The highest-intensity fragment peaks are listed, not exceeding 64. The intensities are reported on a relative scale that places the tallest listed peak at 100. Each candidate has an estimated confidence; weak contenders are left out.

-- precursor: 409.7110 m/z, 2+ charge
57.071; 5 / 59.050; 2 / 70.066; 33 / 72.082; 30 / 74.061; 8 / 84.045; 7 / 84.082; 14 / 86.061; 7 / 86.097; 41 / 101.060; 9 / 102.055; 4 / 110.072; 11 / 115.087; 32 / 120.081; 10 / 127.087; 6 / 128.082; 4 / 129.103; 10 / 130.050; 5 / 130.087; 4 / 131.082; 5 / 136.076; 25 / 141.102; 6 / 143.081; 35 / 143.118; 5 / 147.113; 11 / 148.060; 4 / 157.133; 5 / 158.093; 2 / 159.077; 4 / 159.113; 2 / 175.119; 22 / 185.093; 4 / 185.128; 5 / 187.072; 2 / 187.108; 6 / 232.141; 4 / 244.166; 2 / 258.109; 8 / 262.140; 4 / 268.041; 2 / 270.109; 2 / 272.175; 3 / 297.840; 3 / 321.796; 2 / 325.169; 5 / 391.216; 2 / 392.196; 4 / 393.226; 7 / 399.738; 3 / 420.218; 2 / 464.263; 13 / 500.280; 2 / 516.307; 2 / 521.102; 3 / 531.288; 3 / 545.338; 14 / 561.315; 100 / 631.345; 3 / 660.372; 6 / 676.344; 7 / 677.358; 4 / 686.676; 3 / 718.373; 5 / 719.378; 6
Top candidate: AADPAFAR
Confidence in the match: 95%
Also possible: none found
Modified residues: none
Molecular formula: C36H55N11O11
Error: -1.0 ppm
Intensity explained: 45%
Bonds covered: 5 of 7
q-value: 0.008
Residues the ladder does not order: F6-A7
Marked peaks: 70.066 [imm P] | 115.087 [a2] | 120.081 [imm F] | 143.081 [b2] | 158.093 [y1-NH3] | 159.077 [internal AD-CO] | 175.119 [y1] | 187.072 [internal AD] | 258.109 [b3] | 393.226 [y3] | 464.263 [y4] | 561.315 [y5] | 676.344 [y6]

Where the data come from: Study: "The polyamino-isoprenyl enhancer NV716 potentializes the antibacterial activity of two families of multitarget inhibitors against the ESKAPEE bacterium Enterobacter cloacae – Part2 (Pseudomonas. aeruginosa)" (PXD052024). The sample material stems from Pseudomonas aeruginosa BWHPSA046. Experimental condition: strain: PAO1; material: total cell lysate; extract: streptavidin enrichment of desthiobiotin-clicked proteins. Digestion of the proteins employed trypsin. Spectrometer: Q Exactive Plus. Multiply charged fragments may be listed at their singly charged m/z, since the data were charge-deconvoluted.